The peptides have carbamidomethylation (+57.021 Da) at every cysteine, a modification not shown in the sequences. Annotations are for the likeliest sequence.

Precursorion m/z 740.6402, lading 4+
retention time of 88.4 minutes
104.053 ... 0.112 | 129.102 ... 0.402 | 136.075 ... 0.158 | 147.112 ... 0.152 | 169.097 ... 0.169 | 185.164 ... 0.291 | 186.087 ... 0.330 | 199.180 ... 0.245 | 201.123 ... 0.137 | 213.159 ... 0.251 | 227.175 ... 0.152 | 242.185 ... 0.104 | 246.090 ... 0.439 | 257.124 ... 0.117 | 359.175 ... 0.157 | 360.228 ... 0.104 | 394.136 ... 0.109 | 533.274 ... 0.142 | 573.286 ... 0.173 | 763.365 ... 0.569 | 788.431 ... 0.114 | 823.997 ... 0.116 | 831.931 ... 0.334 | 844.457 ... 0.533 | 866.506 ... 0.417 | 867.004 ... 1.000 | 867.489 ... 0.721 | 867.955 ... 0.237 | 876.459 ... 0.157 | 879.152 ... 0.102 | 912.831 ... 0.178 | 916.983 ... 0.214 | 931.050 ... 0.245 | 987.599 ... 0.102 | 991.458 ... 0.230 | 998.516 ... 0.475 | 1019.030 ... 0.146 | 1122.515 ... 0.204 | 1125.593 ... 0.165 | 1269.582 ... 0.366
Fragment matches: 147.112 y1+; 533.274 y5+; 788.431 y8+; 1019.030 y18++; 1125.593 y20++; 844.457 y23+++; 186.087 b2+; 257.124 b3+; 129.102 y1-H2O+; 104.053 immonium M; 136.075 immonium Y
Best candidate: ANATAPAINVLETEKEYKVELAAPGMTK, 90%
Elemental formula: C130H215N33O43S
Intensity explained: 23%
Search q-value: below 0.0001
Order not shown by the fragments: A1-N2, T4-A5, P6-I8, N9-V10, L11-E20, L21-A23, P24-T27

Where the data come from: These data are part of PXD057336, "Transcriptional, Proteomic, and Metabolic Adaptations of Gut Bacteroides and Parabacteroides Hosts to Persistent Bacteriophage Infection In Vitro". Protease used: trypsin. Instrument: Orbitrap Exploris 480 (fragmentation by HCD).